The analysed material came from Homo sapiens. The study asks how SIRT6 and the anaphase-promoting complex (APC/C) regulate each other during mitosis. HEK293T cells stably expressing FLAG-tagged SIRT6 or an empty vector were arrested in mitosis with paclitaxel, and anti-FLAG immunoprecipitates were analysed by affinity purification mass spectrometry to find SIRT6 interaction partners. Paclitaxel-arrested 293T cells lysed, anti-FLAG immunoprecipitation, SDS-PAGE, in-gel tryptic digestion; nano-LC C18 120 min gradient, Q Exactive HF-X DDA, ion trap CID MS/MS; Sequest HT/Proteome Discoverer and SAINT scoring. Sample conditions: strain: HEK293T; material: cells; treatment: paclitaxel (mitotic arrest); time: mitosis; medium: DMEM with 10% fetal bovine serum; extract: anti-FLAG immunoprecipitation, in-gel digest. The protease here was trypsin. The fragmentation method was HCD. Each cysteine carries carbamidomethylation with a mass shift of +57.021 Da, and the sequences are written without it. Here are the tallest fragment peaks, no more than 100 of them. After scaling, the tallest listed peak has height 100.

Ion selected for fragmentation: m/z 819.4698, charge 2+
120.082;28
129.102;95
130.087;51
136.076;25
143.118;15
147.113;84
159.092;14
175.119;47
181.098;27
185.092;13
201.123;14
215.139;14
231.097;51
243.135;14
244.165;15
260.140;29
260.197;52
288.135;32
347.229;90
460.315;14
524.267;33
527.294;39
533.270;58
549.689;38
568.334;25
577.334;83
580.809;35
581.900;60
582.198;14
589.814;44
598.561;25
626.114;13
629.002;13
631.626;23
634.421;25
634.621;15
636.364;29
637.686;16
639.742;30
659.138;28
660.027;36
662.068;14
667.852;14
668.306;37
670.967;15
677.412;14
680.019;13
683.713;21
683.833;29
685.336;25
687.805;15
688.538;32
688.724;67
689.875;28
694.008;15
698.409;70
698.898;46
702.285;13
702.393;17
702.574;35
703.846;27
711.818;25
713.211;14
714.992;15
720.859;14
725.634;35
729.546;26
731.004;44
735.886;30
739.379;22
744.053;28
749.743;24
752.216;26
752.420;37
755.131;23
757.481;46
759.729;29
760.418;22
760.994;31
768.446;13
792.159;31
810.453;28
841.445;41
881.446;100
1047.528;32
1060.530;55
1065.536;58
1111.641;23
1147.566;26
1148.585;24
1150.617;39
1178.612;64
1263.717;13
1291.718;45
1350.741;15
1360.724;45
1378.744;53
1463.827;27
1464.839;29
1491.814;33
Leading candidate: LEQRPAGEPSLLSIK - 99%
Mods: none | Monoisotopic mass: 1636.9148 Da | Mass error: +6.2 ppm | Explained intensity: 42% | Cleavages seen: 8 of 14 | Protein: Mitogen-activated protein kinase kinase kinase 4 (MAP3K4, Q9Y6R4) | Protein positions: 635-649 | Neutral mass: 1636.925 Da | Residues whose order the peaks leave open: L1-E2, Q3-R4, P5-E8, P9-S10
Fragment annotation: [(147.113, "y1"), (260.197, "y2"), (347.229, "y3"), (460.315, "y4"), (757.481, "y7"), (1111.641, "y11"), (698.409, "y13(2+)"), (243.135, "b2"), (527.294, "b4"), (881.446, "b8"), (1065.536, "b10"), (533.270, "b10(2+)"), (1178.612, "b11"), (589.814, "b11(2+)"), (1291.718, "b12"), (1378.744, "b13"), (689.875, "b13(2+)"), (1491.814, "b14"), (129.102, "y1-H2O"), (130.087, "y1-NH3"), (1047.528, "b10-H2O"), (524.267, "b10-H2O(2+)"), (580.809, "b11-H2O(2+)"), (1360.724, "b13-H2O"), (215.139, "a2"), (1150.617, "a11"), (1350.741, "a13"), (1463.827, "a14"), (810.453, "p-H2O(2+)"), (1464.839, "a14 M+1")]